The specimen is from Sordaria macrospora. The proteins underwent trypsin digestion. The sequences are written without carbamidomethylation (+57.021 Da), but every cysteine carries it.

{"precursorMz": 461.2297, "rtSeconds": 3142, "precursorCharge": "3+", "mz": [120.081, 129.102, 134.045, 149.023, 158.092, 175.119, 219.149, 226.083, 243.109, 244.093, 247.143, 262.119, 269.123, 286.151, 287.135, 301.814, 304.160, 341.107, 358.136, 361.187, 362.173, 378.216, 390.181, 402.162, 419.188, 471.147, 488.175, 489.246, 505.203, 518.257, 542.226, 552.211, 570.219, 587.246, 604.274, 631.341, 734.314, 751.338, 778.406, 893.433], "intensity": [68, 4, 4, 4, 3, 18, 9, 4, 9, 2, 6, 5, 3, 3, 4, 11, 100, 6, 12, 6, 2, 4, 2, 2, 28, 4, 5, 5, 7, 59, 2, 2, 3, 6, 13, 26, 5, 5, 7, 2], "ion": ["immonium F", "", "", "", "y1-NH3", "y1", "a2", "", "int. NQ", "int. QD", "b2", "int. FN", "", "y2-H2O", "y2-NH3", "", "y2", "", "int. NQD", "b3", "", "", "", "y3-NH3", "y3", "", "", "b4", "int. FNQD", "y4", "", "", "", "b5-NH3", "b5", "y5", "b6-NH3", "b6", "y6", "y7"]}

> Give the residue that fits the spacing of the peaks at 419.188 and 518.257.
The separation is 99.069, consistent with valine (V) at residue mass 99.068.

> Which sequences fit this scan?
1. VFNQDFIVDER: 99%

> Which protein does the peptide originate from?
Mitogen-activated protein kinase (mak1, A0A8S8ZXR9), residues 12 to 22.

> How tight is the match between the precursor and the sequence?
Computed m/z 461.2297, giving -0.1 ppm error.